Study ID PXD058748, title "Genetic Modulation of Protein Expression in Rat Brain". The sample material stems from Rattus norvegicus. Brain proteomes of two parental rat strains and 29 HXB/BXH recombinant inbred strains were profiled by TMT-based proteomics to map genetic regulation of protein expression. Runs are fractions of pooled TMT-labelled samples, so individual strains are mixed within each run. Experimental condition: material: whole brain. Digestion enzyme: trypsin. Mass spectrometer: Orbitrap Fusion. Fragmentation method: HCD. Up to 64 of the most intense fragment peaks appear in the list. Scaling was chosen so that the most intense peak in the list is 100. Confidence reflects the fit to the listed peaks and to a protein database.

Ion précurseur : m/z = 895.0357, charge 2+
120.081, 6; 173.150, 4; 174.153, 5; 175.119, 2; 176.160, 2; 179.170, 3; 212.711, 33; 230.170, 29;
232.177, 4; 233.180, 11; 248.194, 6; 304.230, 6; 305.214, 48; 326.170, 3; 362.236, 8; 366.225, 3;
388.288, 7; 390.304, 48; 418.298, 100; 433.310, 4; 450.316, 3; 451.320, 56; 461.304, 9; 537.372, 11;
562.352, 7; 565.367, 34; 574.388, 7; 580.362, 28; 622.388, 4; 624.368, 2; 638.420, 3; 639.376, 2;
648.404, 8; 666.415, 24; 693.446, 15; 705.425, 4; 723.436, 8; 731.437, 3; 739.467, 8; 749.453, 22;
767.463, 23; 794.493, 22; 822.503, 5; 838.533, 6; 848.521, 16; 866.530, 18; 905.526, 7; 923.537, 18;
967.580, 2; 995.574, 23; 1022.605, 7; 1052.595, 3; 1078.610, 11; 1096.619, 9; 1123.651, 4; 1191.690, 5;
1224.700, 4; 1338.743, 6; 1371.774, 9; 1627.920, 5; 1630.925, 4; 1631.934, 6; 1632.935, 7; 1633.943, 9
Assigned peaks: immonium F at 120.081, tag ion at 305.214, a1 at 390.304, b1 at 418.298, y1-H2O at 433.310, y1 at 451.320, a2 at 537.372, y2-H2O at 562.352, b2 at 565.367, y2 at 580.362, a3 at 638.420, b3-H2O at 648.404, b3 at 666.415, y3 at 693.446, a4 at 739.467, b4-H2O at 749.453, b4 at 767.463, y4 at 794.493, a5 at 838.533, b5-H2O at 848.521, b5 at 866.530, y5-H2O at 905.526, y5 at 923.537, a6 at 967.580, b6 at 995.574, y6 at 1022.605, b7-H2O at 1078.610, b7 at 1096.619, y7 at 1123.651, b8-H2O at 1191.690, y8 at 1224.700, b9 at 1338.743, y9 at 1371.774
Potential peptides: {"[+304.2071]-LFTTVETLEK[+304.2071]": "99%"}
PTMs: a TMTpro tag on the N-terminus and a TMTpro tag on K10 | Precursor error: +2.2 ppm | Explained intensity: 75% | Bonds covered: 9 of 9 | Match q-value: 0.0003 | Order not shown by the fragments: none